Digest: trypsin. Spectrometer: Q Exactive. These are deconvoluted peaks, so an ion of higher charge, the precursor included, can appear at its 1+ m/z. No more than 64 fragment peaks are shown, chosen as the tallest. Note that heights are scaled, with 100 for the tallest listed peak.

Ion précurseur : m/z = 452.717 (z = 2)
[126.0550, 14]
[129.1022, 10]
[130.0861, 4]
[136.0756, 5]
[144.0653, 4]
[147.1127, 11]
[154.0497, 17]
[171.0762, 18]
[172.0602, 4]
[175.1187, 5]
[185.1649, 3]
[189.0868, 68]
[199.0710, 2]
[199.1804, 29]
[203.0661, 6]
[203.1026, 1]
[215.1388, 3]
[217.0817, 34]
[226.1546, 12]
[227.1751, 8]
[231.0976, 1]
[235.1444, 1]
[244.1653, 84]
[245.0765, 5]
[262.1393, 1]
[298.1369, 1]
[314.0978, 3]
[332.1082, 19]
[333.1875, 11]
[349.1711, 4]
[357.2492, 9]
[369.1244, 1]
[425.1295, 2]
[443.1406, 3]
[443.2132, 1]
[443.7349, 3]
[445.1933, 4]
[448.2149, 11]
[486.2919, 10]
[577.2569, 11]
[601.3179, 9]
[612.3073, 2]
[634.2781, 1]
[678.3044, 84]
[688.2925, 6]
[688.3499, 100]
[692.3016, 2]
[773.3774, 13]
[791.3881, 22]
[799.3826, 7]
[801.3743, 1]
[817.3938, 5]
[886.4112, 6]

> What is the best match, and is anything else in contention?
SESDELPK [0.99]

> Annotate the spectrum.
129.1022 y1-H2O
130.0861 y1-NH3
147.1127 y1
189.0868 a2
199.0710 b2-H2O
203.0661 int. SD
217.0817 b2
226.1546 y2-H2O
244.1653 y2
245.0765 int. DE
314.0978 int. ESD-H2O
332.1082 int. ESD
357.2492 y3
445.1933 int. SDEL
486.2919 y4
601.3179 y5
688.3499 y6
799.3826 y7-H2O
817.3938 y7

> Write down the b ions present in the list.
b2.

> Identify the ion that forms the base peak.
For m/z 688.3499, the assignment is y6: the last 6 residues (SDELPK), charge 1+.

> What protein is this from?
Phototropin-1 (PHOT1, O48963), residues 362 to 369; number of other genes with the same peptide: 3.